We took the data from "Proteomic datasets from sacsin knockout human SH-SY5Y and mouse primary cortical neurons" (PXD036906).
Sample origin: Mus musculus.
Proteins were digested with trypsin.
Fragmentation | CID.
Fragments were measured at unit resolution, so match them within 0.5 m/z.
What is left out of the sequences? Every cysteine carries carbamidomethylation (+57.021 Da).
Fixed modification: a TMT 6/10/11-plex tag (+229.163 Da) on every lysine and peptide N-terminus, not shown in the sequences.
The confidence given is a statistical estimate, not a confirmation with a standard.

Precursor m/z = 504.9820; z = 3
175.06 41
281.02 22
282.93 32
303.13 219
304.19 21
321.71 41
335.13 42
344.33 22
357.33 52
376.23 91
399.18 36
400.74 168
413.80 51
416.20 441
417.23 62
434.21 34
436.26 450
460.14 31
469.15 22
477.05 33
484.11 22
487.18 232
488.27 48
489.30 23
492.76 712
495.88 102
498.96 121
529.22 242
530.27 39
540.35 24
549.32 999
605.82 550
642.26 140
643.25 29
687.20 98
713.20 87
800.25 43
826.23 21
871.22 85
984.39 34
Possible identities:
1. VQTEIALLLQR - 99%
Modified residues: only the fixed ones; Formula: C65[13C]4H122N17[15N]O19; Calculated monoisotopic mass: 1511.9238 Da; Explained intensity: 85%; Bonds covered: 7 of 10; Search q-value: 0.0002; Protein's organism: Mus musculus; Residues whose order the peaks leave open: V1-E4
Annotation:
175.06 41 y1
281.02 22 none
282.93 32 none
303.13 219 y2
304.19 21 none
321.71 41 y5 2+
335.13 42 none
344.33 22 none
357.33 52 y6 2+
376.23 91 none
399.18 36 none
400.74 168 b5 2+
413.80 51 y7 2+
416.20 441 y3
417.23 62 y3 isotope
434.21 34 none
436.26 450 b6 2+
460.14 31 none
469.15 22 y8-H2O 2+
477.05 33 none
484.11 22 none
487.18 232 none
488.27 48 none
489.30 23 none
492.76 712 b7 2+
495.88 102 none
498.96 121 parent-H2O 3+
529.22 242 y4
530.27 39 none
540.35 24 none
549.32 999 b8 2+
605.82 550 b9 2+
642.26 140 y5
643.25 29 y5 isotope
687.20 98 b4
713.20 87 y6
800.25 43 b5
826.23 21 y7
871.22 85 b6
984.39 34 b7